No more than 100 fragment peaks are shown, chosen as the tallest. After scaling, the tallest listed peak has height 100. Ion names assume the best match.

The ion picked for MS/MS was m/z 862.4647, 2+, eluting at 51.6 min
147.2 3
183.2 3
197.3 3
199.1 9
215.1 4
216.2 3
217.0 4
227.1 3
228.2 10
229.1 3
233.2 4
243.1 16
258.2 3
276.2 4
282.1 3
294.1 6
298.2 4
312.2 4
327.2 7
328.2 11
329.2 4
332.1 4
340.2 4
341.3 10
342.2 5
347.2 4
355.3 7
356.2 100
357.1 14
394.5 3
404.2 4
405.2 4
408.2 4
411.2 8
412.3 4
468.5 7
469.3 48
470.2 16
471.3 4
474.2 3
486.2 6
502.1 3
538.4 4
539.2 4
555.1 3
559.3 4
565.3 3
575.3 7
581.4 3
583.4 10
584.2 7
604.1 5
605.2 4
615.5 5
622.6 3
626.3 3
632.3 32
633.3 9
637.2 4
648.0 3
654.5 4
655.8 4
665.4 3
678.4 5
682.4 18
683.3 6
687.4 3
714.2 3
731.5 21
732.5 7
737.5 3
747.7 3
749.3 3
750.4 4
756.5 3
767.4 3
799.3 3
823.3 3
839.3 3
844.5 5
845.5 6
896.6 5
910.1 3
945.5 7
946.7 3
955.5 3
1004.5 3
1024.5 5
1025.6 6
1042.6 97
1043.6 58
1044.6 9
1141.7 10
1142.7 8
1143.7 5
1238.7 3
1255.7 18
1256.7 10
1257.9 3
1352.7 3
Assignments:
m/z 147.2: y1+
m/z 276.2: y2+
m/z 347.2: y3+
m/z 404.2: y4+
m/z 575.3: y6+
m/z 632.3: y7+
m/z 731.5: y8+
m/z 844.5: y9+
m/z 945.5: y10+
m/z 1042.6: y11+
m/z 1141.7: y12+
m/z 1255.7: y13+
m/z 243.1: b2+
m/z 356.2: b3+
m/z 469.3: b4+
m/z 583.4: b5+
m/z 682.4: b6+
m/z 258.2: y2-H2O+
m/z 1024.5: y11-H2O+
m/z 1025.6: y11-NH3+
m/z 1238.7: y13-NH3+
m/z 565.3: b5-H2O+
m/z 665.4: b6-NH3+
m/z 215.1: a2+
m/z 328.2: a3+
m/z 654.5: a6+
m/z 357.1: b3+ M+1
m/z 470.2: b4+ M+1
m/z 633.3: y7+ M+1
m/z 683.3: b6+ M+1
m/z 732.5: y8+ M+1
m/z 946.7: y10+ M+1
m/z 1043.6: y11+ M+1
m/z 1142.7: y12+ M+1
m/z 1256.7: y13+ M+1
Best candidate: [Formyl]-DVLLNVPTIVGGNGAEK [90%]
Elemental formula: C75H126N20O26 | Calculated monoisotopic mass: 1722.9152 Da | Error: -0.2 ppm | Bond coverage: 14 of 16 | Residues whose order the peaks leave open: D1-V2, G12-N13

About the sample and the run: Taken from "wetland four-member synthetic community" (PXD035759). The sample: organism: Ruminiclostridium cellulolyticum + Desulfovibrio vulgaris + Methanospirillum hungatei + Methanosaeta concilii; strain: H10 + Hildenborough + JF-1 + GP6; material: cells (quad-culture cell pellet); medium: modified VM medium with 10 g/L cellulose. The digest was prepared with trypsin. These are HCD spectra acquired on LTQ Orbitrap Elite. Fragment tolerance: 0.5 m/z.